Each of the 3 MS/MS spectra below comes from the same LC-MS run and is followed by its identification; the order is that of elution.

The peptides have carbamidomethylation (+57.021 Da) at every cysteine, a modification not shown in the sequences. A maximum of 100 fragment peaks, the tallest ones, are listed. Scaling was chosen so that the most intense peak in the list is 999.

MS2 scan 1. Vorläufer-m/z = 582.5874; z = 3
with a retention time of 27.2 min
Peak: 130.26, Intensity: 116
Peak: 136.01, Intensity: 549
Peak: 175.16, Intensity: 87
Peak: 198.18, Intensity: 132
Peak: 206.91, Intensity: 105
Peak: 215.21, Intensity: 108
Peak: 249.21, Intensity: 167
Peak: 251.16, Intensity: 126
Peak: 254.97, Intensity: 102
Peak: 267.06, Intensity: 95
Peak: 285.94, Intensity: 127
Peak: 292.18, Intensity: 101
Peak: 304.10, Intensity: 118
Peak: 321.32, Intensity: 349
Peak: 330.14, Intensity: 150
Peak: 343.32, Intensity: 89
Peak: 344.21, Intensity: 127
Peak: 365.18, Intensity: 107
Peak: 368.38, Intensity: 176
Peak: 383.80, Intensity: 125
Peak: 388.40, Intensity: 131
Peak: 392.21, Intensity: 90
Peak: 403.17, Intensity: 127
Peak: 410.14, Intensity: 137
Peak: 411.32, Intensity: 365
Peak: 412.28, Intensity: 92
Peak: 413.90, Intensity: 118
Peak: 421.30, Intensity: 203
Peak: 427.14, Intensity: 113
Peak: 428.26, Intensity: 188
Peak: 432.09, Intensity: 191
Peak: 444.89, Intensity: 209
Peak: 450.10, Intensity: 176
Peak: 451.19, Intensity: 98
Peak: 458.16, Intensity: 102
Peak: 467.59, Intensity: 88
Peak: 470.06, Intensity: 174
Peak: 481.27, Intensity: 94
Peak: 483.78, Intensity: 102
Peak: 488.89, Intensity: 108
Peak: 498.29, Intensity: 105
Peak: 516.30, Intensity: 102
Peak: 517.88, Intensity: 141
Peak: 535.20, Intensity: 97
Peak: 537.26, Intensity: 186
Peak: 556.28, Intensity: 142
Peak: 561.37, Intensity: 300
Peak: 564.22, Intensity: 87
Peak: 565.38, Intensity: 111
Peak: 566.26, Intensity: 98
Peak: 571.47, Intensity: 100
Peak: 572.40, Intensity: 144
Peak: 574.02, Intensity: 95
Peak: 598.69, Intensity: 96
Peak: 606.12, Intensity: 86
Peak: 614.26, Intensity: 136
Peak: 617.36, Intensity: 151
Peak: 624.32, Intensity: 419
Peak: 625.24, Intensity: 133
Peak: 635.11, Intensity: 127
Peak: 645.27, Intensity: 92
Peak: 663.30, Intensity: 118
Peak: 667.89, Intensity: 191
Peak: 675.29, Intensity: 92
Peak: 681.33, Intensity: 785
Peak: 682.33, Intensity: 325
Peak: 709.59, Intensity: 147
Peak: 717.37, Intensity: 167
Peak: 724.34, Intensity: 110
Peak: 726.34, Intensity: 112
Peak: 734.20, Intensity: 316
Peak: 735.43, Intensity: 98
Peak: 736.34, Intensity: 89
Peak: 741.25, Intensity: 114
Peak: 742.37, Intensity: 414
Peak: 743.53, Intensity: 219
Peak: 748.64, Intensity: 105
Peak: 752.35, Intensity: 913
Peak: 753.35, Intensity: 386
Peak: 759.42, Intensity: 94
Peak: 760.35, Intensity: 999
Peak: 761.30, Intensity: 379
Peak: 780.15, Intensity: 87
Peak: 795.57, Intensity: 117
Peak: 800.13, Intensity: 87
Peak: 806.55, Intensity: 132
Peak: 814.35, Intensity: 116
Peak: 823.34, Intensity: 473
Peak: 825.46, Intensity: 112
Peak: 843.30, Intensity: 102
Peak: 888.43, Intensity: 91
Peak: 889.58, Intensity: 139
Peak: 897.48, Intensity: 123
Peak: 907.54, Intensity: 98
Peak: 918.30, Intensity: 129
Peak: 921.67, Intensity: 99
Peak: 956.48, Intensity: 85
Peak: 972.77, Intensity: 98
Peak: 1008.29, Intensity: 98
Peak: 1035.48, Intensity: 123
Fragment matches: 321.32 is y3 +SSK | 537.26 is y5 +SE | 624.32 is y6 +S | 681.33 is y7 +G | 823.34 is y9 +AA | 344.21 is b3 +QNT | 516.30 is b5 +TA | 645.27 is b6 +E | 760.35 is b7 +D | 663.30 is y7-H2O | 742.37 is b7-H2O | 752.35 is y8 or y15++ | 136.01 is Y immonium | 625.24 is y6 isotope | 682.33 is y7 isotope | 743.53 is b7-H2O isotope | 761.30 is b7 isotope
Top candidate: QNTTAEDYAAGSSESSK [very high]
Formula: C69H108N20O33
Measured neutral mass: 1744.740 Da

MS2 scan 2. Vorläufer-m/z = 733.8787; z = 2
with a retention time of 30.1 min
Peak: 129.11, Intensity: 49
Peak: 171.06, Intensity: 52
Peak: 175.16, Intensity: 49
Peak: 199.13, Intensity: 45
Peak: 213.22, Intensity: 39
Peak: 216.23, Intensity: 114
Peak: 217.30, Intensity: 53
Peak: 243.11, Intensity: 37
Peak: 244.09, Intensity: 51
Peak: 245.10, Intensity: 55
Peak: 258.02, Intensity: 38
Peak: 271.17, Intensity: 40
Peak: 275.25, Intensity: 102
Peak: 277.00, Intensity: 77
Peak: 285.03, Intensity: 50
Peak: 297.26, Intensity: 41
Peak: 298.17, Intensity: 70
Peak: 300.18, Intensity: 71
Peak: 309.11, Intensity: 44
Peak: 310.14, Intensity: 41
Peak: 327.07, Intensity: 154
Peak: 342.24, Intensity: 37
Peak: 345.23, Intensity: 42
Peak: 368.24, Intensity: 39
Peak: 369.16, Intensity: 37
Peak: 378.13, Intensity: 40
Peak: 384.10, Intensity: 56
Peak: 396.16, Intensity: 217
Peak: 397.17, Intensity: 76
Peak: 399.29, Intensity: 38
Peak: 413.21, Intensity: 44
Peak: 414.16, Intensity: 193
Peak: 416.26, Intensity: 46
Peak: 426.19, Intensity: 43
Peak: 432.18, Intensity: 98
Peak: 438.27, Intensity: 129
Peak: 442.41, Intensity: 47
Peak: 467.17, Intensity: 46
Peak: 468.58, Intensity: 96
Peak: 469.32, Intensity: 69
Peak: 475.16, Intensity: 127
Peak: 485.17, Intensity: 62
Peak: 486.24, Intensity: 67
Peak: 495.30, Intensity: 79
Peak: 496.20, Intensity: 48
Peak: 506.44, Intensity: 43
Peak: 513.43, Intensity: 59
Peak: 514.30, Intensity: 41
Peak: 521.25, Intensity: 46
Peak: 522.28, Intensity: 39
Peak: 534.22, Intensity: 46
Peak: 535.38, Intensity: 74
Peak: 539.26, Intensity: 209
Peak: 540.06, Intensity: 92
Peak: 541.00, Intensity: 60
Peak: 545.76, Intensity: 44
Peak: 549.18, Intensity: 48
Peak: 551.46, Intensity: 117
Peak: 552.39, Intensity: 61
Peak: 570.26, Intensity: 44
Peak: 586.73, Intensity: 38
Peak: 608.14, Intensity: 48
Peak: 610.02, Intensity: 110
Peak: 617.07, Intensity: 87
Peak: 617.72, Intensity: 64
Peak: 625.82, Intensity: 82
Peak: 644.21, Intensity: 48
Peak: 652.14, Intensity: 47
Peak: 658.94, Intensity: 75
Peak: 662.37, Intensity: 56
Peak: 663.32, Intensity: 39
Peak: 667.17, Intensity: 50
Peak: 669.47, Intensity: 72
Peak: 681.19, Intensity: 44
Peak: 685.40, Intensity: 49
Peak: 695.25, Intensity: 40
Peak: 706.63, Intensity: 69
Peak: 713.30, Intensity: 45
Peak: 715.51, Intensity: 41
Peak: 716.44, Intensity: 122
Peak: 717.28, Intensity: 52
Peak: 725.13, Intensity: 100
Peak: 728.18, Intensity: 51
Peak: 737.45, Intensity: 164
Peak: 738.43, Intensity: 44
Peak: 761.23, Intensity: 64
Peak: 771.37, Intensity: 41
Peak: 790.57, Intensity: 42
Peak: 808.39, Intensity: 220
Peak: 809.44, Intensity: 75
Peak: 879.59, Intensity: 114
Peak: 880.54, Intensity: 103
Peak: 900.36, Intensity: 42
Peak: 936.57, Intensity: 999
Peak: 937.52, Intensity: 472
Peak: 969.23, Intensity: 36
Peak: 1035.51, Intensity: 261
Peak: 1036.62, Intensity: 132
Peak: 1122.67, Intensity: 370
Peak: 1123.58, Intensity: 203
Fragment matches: 275.25 is y2 +KK | 438.27 is y3 +Y | 551.46 is y4 +L | 737.45 is y6 +GE | 808.39 is y7 +A | 879.59 is y8 +A | 936.57 is y9 +G | 1035.51 is y10 +V | 1122.67 is y11 +S | 625.82 is y12++ +Q | 345.23 is b3 +ESQ | 432.18 is b4 +S | 129.11 is y1-H2O | 662.37 is y5-H2O | 790.57 is y7-H2O | 617.07 is y12-H2O++ | 199.13 is b2-H2O | 327.07 is b3-H2O | 414.16 is b4-H2O | 570.26 is b6-H2O | 713.30 is b8-NH3 | 725.13 is precursor-H2O++ | 738.43 is y6 isotope | 809.44 is y7 isotope | 937.52 is y9 isotope | 1036.62 is y10 isotope | 1123.58 is y11 isotope
Top candidate: ESQSVGAAGELYKK [very high]
Formula: C63H103N17O23
Protein match: EMBRYO DEFECTIVE 3147 (EMB3147, Q8RU07)
Measured neutral mass: 1465.743 Da

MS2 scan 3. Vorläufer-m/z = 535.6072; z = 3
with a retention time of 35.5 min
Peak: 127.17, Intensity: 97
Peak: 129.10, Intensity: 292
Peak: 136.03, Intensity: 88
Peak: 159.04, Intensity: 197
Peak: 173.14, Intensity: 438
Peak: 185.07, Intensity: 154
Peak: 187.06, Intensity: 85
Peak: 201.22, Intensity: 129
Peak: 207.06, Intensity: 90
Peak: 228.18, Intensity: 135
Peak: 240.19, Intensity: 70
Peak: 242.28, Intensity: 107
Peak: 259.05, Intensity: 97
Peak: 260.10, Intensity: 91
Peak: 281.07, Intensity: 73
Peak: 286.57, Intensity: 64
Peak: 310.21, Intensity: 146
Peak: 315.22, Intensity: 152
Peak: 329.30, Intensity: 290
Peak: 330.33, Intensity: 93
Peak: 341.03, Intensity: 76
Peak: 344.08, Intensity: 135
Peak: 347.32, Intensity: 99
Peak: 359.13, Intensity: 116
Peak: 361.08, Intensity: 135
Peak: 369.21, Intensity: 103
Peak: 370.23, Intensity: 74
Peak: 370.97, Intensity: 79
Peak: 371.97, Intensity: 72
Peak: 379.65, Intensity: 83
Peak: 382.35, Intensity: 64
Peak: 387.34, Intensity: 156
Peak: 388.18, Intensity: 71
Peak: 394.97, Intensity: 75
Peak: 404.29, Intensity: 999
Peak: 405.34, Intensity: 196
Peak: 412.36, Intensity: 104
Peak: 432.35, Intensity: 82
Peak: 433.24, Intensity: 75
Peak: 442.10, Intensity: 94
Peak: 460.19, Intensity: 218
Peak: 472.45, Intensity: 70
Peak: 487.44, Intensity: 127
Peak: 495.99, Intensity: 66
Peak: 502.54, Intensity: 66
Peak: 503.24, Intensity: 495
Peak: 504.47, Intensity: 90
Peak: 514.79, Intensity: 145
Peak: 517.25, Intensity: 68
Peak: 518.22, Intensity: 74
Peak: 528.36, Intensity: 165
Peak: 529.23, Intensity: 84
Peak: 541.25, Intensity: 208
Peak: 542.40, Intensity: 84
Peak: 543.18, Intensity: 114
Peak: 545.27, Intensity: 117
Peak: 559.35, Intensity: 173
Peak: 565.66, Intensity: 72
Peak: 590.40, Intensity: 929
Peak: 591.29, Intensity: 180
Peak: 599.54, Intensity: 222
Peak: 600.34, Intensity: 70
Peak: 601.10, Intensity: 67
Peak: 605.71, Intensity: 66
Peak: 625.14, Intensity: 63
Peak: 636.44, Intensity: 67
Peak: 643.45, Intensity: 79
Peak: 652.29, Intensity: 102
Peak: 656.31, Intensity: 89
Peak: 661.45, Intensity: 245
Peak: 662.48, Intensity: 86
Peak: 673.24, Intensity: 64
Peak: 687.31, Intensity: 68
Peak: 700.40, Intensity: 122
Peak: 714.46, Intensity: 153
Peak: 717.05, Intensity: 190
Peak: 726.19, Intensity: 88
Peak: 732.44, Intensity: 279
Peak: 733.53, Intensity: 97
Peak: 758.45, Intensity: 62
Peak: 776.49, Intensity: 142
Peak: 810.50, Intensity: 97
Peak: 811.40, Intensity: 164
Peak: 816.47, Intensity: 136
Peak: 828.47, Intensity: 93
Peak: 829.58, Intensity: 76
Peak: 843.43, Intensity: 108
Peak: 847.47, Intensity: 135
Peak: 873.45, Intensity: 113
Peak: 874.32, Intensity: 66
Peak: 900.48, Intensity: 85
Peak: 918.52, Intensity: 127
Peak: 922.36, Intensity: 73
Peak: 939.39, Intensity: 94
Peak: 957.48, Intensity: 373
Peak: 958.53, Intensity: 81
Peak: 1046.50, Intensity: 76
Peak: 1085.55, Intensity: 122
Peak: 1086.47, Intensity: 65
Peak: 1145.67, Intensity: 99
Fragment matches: 347.32 is y3 +ATR | 404.29 is y4 +G | 503.24 is y5 +V | 590.40 is y6 +S | 661.45 is y7 +A | 732.44 is y8 +A | 847.47 is y9 +D | 918.52 is y10 +A | 1046.50 is y11 +Q | 1145.67 is y12 +V | 201.22 is b2 +TV | 559.35 is b5 +QMV | 687.31 is b6 +Q | 758.45 is b7 +A | 873.45 is b8 +D | 643.45 is y7-H2O | 173.14 is a2 | 329.30 is b3 or y3-H2O | 460.19 is b4 or y10++ | 405.34 is y4 isotope | 591.29 is y6 isotope | 662.48 is y7 isotope | 733.53 is y8 isotope | 874.32 is b8 isotope
Top candidate: TVQMVQADAASVGATR [very high]
Formula: C65H113N21O24S
Measured neutral mass: 1603.800 Da

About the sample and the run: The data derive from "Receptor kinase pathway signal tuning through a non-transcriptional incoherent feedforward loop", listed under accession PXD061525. Taxon: Arabidopsis thaliana. The study asks how CLE45 peptide signalling through the receptor kinase BAM3 regulates its downstream effector MAKR5 in Arabidopsis vascular development. MAKR5-GFP was immunoprecipitated from wild-type or bam3-2 backgrounds after mock or CLE45 treatment in three experiments (roots, seedlings, VISUAL-assay cotyledons). Interactors and MAKR5 phosphorylation were analysed by LC-MS/MS. Sample conditions: treatment: CLE45 peptide; material: roots; dose: 20 nM; time: 3 h treatment; extract: anti-GFP immunoprecipitate, gel lane 15-250 kDa. The enzyme used for digestion was trypsin. The spectra were recorded on Orbitrap Fusion. Fragment tolerance: 0.5 m/z.